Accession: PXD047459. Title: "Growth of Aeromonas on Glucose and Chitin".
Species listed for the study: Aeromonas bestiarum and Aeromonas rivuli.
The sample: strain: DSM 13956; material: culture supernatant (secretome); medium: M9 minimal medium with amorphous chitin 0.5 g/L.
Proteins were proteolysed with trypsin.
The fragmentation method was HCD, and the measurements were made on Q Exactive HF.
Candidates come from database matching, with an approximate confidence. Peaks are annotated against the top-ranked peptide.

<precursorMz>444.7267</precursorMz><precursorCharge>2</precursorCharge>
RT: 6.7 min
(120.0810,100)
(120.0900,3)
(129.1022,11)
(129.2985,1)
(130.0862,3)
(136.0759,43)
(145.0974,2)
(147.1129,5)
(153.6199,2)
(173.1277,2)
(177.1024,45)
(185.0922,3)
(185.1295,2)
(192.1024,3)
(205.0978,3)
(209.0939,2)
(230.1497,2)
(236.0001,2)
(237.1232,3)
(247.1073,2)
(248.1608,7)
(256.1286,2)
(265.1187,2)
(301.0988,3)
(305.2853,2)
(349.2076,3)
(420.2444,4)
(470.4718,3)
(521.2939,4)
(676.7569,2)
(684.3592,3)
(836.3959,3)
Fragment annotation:
| m/z | ion |
|---|---|
| 147.1129 | y_1 |
| 248.1608 | y_2 |
| 349.2076 | y_3 |
| 420.2444 | y_4 |
| 521.2939 | y_5 |
| 684.3592 | y_6 |
| 205.0978 | b_2 |
| 129.1022 | y_1-H2O |
| 130.0862 | y_1-NH3 |
| 230.1497 | y_2-H2O |
| 177.1024 | a_2 |
| 237.1232 | internal-YT-CO |
| 247.1073 | internal-YT-H2O |
| 265.1187 | internal-YT |
| 120.0810 | imm F |
| 136.0759 | imm Y |
Call: GFYTATTK
Match confidence: 99%
Not ruled out: none in contention
Elemental formula: C41H61N9O13
Matched intensity: 87%
Bonds covered: 6 of 7
Order taken from the database: G1-F2